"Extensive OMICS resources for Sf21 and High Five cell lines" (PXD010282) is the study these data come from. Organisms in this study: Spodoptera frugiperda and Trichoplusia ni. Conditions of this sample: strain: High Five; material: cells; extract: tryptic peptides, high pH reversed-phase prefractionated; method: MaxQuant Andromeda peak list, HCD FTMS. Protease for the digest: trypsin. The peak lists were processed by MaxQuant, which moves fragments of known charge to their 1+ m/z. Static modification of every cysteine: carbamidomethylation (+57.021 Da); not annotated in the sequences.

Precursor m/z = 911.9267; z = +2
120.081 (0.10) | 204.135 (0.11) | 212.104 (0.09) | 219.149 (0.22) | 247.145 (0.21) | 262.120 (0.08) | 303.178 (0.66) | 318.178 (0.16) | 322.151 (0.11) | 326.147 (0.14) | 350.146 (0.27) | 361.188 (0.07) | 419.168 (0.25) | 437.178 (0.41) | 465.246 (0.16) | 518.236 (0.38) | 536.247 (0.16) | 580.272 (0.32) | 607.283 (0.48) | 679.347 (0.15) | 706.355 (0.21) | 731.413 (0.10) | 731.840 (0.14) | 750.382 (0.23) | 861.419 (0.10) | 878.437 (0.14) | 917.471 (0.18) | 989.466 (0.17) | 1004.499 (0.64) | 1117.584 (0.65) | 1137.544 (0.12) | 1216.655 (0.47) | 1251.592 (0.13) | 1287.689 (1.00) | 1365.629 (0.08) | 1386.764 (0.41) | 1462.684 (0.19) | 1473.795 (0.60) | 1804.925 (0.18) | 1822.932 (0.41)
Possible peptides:
  VFNPNNMQQAVDFNGK, almost certain
Modifications: none; Chemical formula: C79H119N23O25S; Intensity explained: 28%; Backbone bonds with an ion: 12 of 15; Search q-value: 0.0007; Protein: RNA helicase (LOC113496527, A0A7E5VTW0); Observed mass: 1821.839 Da
Assigned peaks:
120.081 (0.10) = imm(F) | 204.135 (0.11) = y2+ | 212.104 (0.09) = ? | 219.149 (0.22) = a2+ | 247.145 (0.21) = b2+ | 262.120 (0.08) = ? | 303.178 (0.66) = ? | 318.178 (0.16) = y3+ | 322.151 (0.11) = ? | 326.147 (0.14) = int(NPN) | 350.146 (0.27) = ? | 361.188 (0.07) = b3+ | 419.168 (0.25) = ? | 437.178 (0.41) = ? | 465.246 (0.16) = y4+ | 518.236 (0.38) = ? | 536.247 (0.16) = ? | 580.272 (0.32) = y5+ | 607.283 (0.48) = ? | 679.347 (0.15) = y6+ | 706.355 (0.21) = ? | 731.413 (0.10) = ? | 731.840 (0.14) = y13++ | 750.382 (0.23) = y7+ | 861.419 (0.10) = y8-NH3+ | 878.437 (0.14) = y8+ | 917.471 (0.18) = ? | 989.466 (0.17) = y9-NH3+ | 1004.499 (0.64) = ? | 1117.584 (0.65) = ? | 1137.544 (0.12) = y10+ | 1216.655 (0.47) = ? | 1251.592 (0.13) = y11+ | 1287.689 (1.00) = ? | 1365.629 (0.08) = y12+ | 1386.764 (0.41) = ? | 1462.684 (0.19) = y13+ | 1473.795 (0.60) = ? | 1804.925 (0.18) = ? | 1822.932 (0.41) = ?